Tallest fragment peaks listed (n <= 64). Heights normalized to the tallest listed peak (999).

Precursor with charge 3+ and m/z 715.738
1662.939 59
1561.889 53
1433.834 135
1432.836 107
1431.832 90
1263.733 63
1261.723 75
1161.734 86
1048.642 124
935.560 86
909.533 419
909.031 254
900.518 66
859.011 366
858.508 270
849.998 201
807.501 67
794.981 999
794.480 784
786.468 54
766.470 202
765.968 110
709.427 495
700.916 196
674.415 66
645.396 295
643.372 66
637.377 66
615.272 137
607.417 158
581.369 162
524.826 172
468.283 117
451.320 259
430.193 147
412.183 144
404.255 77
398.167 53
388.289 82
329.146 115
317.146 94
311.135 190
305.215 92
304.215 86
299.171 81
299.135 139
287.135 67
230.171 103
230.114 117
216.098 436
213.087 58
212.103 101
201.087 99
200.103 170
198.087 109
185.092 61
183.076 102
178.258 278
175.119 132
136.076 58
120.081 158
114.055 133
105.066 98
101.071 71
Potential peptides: {"(+42.01)-ASQTQGIQQLLQAEK(+304.21)R": "99%"}
Modifications: acetylation on the N-terminus and a TMTpro tag on K15
Molecular formula: C85[13C]7H158N26[15N]2O30
Monoisotopic mass: 2144.1874 Da
Intensity explained: 81%
Bonds covered: 14 of 15
Protein's organism: Mus musculus
Order not shown by the fragments: A13-E14
Ion assignments:
1662.939 59 (n/a)
1561.889 53 (n/a)
1433.834 135 (n/a)
1432.836 107 (n/a)
1431.832 90 (n/a)
1263.733 63 (n/a)
1261.723 75 (n/a)
1161.734 86 (y7)
1048.642 124 (y6)
935.560 86 (y5)
909.533 419 (y13++ 13C)
909.031 254 (y13++)
900.518 66 (y13-NH3++)
859.011 366 (y12++ 13C)
858.508 270 (y12++)
849.998 201 (y12-NH3++)
807.501 67 (y4)
794.981 999 (y11++ 13C)
794.480 784 (y11++)
786.468 54 (n/a)
766.470 202 (y10++ 13C)
765.968 110 (y10++)
709.427 495 (y9++)
700.916 196 (y9-NH3++)
674.415 66 (n/a)
645.396 295 (y8++)
643.372 66 (n/a)
637.377 66 (n/a)
615.272 137 (b6)
607.417 158 (y2)
581.369 162 (y7++)
524.826 172 (y6++)
468.283 117 (y5++)
451.320 259 (n/a)
430.193 147 (b4)
412.183 144 (b4-H2O)
404.255 77 (y4++)
398.167 53 (n/a)
388.289 82 (n/a)
329.146 115 (b3)
317.146 94 (internal SQT)
311.135 190 (b3-H2O)
305.215 92 (intact tag)
304.215 86 (y2++)
299.171 81 (internal QGI)
299.135 139 (internal SQT-H2O)
287.135 67 (internal TQG)
230.171 103 (n/a)
230.114 117 (internal QT)
216.098 436 (internal SQ)
213.087 58 (n/a)
212.103 101 (internal QT-H2O)
201.087 99 (b2)
200.103 170 (internal QA)
198.087 109 (internal SQ-H2O)
185.092 61 (n/a)
183.076 102 (b2-H2O)
178.258 278 (n/a)
175.119 132 (y1)
136.076 58 (n/a)
120.081 158 (n/a)
114.055 133 (b1)
105.066 98 (n/a)
101.071 71 (imm(Q))

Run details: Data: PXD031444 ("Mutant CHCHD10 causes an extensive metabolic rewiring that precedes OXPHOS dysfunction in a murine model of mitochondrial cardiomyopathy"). Sample origin: Mus musculus. Sample conditions: material: heart. The digesting enzyme was trypsin. Mass spectrometer: Orbitrap Fusion Lumos. Fragmentation method: HCD.